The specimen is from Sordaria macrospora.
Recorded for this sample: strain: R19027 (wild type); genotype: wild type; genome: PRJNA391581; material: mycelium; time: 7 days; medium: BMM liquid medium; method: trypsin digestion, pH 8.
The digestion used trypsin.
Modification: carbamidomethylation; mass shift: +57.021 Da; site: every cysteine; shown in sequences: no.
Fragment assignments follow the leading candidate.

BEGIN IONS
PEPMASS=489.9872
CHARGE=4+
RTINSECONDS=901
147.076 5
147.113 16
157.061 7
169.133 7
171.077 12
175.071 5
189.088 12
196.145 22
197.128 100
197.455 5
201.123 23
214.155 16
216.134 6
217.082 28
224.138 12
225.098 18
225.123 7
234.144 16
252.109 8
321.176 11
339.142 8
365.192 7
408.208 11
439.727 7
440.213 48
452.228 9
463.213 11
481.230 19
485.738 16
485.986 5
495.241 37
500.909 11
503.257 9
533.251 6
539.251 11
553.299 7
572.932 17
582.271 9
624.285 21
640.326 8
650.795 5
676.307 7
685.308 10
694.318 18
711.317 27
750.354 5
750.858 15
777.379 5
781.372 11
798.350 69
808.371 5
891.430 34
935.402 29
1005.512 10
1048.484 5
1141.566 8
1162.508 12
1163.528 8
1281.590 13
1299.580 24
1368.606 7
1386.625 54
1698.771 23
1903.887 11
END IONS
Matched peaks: 147.113 -> y1 +K | 234.144 -> y2 +S | 321.176 -> y3 +S | 408.208 -> y4 +S | 495.241 -> y5 +S | 624.285 -> y6 +E | 711.317 -> y7 +S | 798.350 -> y8 +S | 935.402 -> y9 +H | 1048.484 -> y10 +L | 1299.580 -> y12 +HN | 1386.625 -> y13 +S | 750.354 -> y14(2+) +I | 216.134 -> y2-H2O | 1281.590 -> y12-H2O | 1368.606 -> y13-H2O | 685.308 -> y13-NH3(2+) | 1698.771 -> y16-NH3 | 224.138 -> b2-H2O | 225.123 -> b2-NH3 | 440.213 -> b4-H2O | 553.299 -> b5-H2O | 640.326 -> b6-H2O | 777.379 -> b7-H2O | 891.430 -> b8-H2O | 1005.512 -> b9-NH3 | 503.257 -> b9-NH3(2+) | 1141.566 -> b10-H2O | 214.155 -> a2 | 485.738 -> p-NH3(4+) | 147.076 -> internal SS-CO | 157.061 -> internal SS-H2O | 175.071 -> internal SS | 189.088 -> internal TD-CO | 201.123 -> internal IS | 217.082 -> internal TD | 225.098 -> internal SH | 252.109 -> internal HN | 339.142 -> internal SHN | 365.192 -> internal HNL | 452.228 -> internal ISHN | 485.986 -> p-NH3(4+) iso1
Top candidate: QITDISHNLHSSESSSSK (prob. 0.99)
Molecular formula: C79H129N25O33; Calculated monoisotopic mass: 1955.9185 Da; Error: +0.6 ppm; Backbone bonds with an ion: 13 of 17; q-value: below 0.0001; Taxon: Sordaria macrospora; Observed mass: 1955.920 Da; Order not shown by the fragments: Q1-D4, H7-N8